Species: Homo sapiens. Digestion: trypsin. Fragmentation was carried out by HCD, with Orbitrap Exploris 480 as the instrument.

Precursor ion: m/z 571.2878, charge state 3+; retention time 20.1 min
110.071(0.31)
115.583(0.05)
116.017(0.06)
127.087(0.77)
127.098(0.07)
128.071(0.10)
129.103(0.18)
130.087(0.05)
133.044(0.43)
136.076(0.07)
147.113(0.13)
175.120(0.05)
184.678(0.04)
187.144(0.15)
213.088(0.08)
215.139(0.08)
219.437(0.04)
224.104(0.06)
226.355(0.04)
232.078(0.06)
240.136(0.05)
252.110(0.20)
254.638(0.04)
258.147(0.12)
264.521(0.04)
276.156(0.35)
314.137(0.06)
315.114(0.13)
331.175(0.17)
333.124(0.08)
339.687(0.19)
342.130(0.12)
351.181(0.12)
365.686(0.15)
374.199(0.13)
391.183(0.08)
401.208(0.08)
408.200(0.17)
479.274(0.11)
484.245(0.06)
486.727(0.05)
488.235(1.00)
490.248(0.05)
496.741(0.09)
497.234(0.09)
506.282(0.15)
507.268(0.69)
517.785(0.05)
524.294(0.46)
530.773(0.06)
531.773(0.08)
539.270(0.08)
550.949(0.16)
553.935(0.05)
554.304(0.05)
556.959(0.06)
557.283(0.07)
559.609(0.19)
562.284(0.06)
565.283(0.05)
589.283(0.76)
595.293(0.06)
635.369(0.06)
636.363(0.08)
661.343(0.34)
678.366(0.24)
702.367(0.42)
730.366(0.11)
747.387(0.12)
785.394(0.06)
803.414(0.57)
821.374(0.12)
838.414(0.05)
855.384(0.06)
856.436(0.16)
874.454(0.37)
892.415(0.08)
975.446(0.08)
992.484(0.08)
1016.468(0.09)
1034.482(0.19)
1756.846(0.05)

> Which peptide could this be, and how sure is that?
HNVGVK[Carbamyl]C[Carbamidomethyl]ATITPDEK
Conf.: 90%

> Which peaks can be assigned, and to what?
488.24 y4; 589.28 y5; 507.27 b5; 803.41 y7; 133.04 immonium C(cam); 702.37 y6; 874.45 y8; 276.16 y2; 661.34 b12²⁺; 110.07 immonium H; 678.37 b6; 252.11 b2; 339.69 b6²⁺; 1034.48 y9; 129.10 y1-H2O; 331.18 b6-NH3²⁺; 408.20 b4; 856.44 y8-H2O; 187.14 TI-CO internal; 147.11 y1; 315.11 C[Carbamidomethyl]AT-H2O internal; 821.37 b7-NH3; 342.13 PDE internal; 351.18 b3; 258.15 y2-H2O; 479.27 a5; 1016.47 y9-H2O; 497.23 b9-NH3²⁺; 496.74 b9-H2O²⁺; 892.42 b8-NH3; 215.14 TI internal; 391.18 y3; 992.48 b9-H2O; 213.09 PD internal; 333.12 C[Carbamidomethyl]AT internal; 562.28 b10²⁺; 314.14 TPD internal; 565.28 prec-H2O³⁺; 130.09 y1-NH3

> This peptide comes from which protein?
Isocitrate dehydrogenase [NADP] cytoplasmic (IDH1, O75874), residues 67 to 81.